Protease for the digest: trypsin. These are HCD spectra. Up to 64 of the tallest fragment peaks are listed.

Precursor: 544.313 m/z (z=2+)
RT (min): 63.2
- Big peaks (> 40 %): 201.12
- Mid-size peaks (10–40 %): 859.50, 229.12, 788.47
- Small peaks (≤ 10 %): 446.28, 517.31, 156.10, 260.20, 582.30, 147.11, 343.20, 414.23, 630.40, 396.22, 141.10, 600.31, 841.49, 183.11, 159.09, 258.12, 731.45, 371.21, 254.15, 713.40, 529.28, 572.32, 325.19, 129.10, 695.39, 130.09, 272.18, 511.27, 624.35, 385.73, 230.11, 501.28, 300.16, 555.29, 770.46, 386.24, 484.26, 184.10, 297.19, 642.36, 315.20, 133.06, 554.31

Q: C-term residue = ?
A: K = lysine.

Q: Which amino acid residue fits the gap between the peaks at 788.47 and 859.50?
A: With a residue mass of 71.04, alanine (A) matches the gap of 71.03.

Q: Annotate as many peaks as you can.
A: 129.10: y1-H2O, 130.09: y1-NH3, 147.11: y1, 159.09: immonium W, 201.12: a2, 229.12: b2, 230.11: int. AGT, 258.12: int. AW, 260.20: y2, 300.16: b3, 343.20: int. IAGT, 371.21: int. LAW, 385.73: y7-H2O^2, 446.28: y3, 517.31: y4, 630.40: y5, 731.45: y6, 770.46: y7-H2O, 788.47: y7, 841.49: y8-H2O, 859.50: y8

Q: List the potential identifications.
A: DIAGTLAWLK
Posterior probability: 99%
Alternative assignments: none

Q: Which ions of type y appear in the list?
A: y1, y2, y3, y4, y5, y6, y7 and y8.

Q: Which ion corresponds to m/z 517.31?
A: m/z 517.31, ion y4, the last 4 residues (AWLK), charge 1+.

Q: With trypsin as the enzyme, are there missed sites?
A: Missed sites: 0.

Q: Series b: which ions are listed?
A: b2 and b3.